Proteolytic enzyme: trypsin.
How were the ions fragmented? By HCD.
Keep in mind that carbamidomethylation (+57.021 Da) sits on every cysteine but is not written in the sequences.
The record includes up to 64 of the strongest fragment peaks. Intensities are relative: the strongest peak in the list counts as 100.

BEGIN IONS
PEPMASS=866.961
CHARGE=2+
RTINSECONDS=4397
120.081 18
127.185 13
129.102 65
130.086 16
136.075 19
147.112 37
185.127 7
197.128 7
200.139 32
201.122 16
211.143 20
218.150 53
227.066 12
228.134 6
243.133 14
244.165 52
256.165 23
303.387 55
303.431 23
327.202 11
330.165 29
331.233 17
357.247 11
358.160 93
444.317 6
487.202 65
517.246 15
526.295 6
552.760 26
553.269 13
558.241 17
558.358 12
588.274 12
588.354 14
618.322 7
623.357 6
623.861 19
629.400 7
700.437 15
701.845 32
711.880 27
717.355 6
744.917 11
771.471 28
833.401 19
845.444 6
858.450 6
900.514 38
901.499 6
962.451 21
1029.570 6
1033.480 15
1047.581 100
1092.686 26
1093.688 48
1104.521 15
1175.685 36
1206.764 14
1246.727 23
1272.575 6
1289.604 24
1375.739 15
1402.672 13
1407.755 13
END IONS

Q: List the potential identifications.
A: {"(ac)-SDLEAKFEAAANLIAK": "99%"}

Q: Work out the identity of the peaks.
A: 120.081 -> imm F, 129.102 -> y_1-18, 130.086 -> y_1-17, 147.112 -> y_1, 185.127 -> int IA, 200.139 -> y_2-18, 201.122 -> y_2-17, 218.150 -> y_2, 227.066 -> b_2-18, 228.134 -> int NL, 243.133 -> int LE, 330.165 -> a_3, 331.233 -> y_3, 358.160 -> b_3, 444.317 -> y_4, 487.202 -> b_4, 517.246 -> b_9(2+), 552.760 -> b_10(2+), 558.241 -> b_5, 558.358 -> y_5, 588.274 -> b_11(2+), 623.861 -> y_12(2+), 629.400 -> y_6, 700.437 -> y_7, 701.845 -> b_13(2+), 744.917 -> y_14(2+), 771.471 -> y_8, 833.401 -> b_7, 858.450 -> parent-17(2+), 900.514 -> y_9, 962.451 -> b_8, 1029.570 -> y_10-18, 1033.480 -> b_9, 1047.581 -> y_10, 1104.521 -> b_10, 1175.685 -> y_11, 1246.727 -> y_12, 1272.575 -> b_12-17, 1289.604 -> b_12, 1375.739 -> y_13, 1402.672 -> b_13
Probable co-eluting peptide: AALAGGTTM(ox)IIDFVIPK, charge 2, m/z 867.47; its peaks: 244.165 -> y_2, 256.165 -> b_3, 327.202 -> b_4, 357.247 -> y_3, 1407.755 -> y_13